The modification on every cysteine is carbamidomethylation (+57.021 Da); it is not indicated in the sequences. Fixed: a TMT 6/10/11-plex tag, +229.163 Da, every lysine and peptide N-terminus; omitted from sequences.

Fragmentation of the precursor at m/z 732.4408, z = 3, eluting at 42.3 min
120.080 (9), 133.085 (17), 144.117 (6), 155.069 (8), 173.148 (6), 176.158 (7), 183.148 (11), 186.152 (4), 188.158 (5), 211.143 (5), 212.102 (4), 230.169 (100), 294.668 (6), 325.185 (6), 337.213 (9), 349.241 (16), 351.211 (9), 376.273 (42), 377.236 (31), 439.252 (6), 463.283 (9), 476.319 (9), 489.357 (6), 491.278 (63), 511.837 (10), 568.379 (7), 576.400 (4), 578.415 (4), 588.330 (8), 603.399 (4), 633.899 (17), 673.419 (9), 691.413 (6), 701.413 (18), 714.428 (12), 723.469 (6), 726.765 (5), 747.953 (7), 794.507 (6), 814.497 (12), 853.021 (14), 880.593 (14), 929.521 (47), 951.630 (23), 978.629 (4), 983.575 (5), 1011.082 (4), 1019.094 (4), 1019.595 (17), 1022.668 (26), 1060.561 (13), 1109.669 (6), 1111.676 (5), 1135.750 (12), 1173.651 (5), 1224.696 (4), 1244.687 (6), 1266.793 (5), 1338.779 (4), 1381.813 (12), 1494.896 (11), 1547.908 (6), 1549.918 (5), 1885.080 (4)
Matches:
#1 FNPILDMLAAFKK - 0.99
Modifications: only the fixed ones
Formula: C96[13C]12H174N19[15N]3O23S
Matched intensity: 76%
Backbone bonds with an ion: 11 of 12
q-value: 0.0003
Neutral mass: 2194.301 Da
Residues whose order the peaks leave open: F11-K12
Assigned peaks:
- 120.080: imm. F
- 183.148: internal-PI-CO
- 211.143: internal-PI
- 212.102: internal-NP
- 230.169: tag ion
- 325.185: internal-NPI
- 349.241: a1
- 376.273: y1
- 377.236: b1
- 439.252: internal-PILD
- 463.283: a2
- 476.319: y4++
- 491.278: b2
- 511.837: y5++
- 568.379: y6++
- 588.330: b3
- 633.899: y7++
- 673.419: a4
- 691.413: y8++
- 701.413: b4
- 726.765: precursor-NH3+++
- 747.953: y9++
- 814.497: b5
- 853.021: y11++
- 880.593: y3
- 929.521: b6
- 951.630: y4
- 1022.668: y5
- 1060.561: b7
- 1135.750: y6
- 1173.651: b8
- 1244.687: b9
- 1266.793: y7
- 1381.813: y8
- 1494.896: y9

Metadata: The proteins underwent trypsin digestion. The peptide ions were fragmented by HCD.